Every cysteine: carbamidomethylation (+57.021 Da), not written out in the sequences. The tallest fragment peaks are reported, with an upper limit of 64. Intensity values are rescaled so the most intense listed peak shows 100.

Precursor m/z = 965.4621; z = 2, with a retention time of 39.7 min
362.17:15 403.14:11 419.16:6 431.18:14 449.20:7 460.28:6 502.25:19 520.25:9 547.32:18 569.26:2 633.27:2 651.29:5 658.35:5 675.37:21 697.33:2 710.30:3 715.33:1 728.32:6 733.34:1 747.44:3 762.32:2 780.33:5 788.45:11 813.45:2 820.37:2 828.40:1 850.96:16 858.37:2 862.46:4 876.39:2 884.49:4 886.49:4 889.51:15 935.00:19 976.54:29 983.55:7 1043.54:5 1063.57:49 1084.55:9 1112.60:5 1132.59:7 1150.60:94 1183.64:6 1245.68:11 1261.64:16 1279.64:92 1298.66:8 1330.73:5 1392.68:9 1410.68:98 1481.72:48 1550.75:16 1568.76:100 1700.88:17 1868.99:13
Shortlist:
1. DFVSAMESSSTIQSEIAK (very strong)
Chemical formula: C81H132N20O32S; Theoretical neutral mass: 1928.9037 Da; Error: +3.1 ppm; Share of listed intensity explained: 77%; Bonds covered: 12 of 17; Order not shown by the fragments: D1-V3, E15-K18
Marked peaks: 362.17 b3, 419.16 internal SAME, 449.20 b4, 460.28 y4, 520.25 b5, 547.32 y5, 633.27 b6-H2O, 651.29 b6, 658.35 y6-NH3, 675.37 y6, 697.33 y13-NH3++, 762.32 b7-H2O, 780.33 b7, 788.45 y7, 889.51 y8, 976.54 y9, 1063.57 y10, 1132.59 y11-H2O, 1150.60 y11, 1261.64 y12-H2O, 1279.64 y12, 1392.68 y13-H2O, 1410.68 y13, 1481.72 y14, 1550.75 y15-H2O, 1568.76 y15

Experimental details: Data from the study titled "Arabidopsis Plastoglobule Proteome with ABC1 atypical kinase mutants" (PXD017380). The sample under study is from Arabidopsis thaliana. Sample details: strain: Col-0; time: 2.5 weeks growth; medium: soil, 16 hour photoperiod. Protein digestion was performed with trypsin. For these measurements the instrument was Q Exactive.